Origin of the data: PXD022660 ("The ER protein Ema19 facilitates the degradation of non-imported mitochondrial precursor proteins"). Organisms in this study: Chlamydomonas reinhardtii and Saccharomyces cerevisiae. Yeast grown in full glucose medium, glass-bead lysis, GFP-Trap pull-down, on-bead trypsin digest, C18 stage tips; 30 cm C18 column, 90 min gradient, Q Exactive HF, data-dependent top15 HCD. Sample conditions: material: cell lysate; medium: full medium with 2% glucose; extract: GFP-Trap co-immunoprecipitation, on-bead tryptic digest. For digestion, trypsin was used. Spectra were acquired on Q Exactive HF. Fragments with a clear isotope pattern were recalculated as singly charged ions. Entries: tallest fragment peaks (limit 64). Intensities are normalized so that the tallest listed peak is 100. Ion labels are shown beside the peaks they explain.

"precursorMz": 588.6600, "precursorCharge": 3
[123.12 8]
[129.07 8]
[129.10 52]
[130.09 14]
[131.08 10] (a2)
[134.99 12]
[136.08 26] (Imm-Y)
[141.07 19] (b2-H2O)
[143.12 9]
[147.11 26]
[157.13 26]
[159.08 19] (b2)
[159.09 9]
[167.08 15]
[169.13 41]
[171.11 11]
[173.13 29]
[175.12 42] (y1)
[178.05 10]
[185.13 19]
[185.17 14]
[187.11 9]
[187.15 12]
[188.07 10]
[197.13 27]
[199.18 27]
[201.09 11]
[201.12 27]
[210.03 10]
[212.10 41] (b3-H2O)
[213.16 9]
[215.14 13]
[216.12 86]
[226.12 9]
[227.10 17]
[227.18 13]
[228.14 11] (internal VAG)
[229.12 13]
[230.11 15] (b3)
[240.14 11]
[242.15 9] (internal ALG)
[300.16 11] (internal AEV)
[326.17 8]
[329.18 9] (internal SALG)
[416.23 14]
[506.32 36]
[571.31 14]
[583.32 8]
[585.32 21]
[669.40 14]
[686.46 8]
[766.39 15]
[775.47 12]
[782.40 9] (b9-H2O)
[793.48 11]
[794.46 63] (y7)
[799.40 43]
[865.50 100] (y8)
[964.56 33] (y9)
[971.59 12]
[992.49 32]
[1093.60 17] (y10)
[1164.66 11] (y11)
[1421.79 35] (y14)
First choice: ASALGSLAEVAGSALYKR
How sure: high
PTMs: none
Elemental formula: C77H130N22O25
Matched intensity: 36%
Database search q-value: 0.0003
Protein: eIF-2-alpha kinase activator GCN1 (GCN1, P33892)
Position in protein: 2040-2057
Species: Saccharomyces cerevisiae
Observed mass: 1762.958 Da
Order not fixed by the main ion series: A1-S2, G5-L7, G12-K17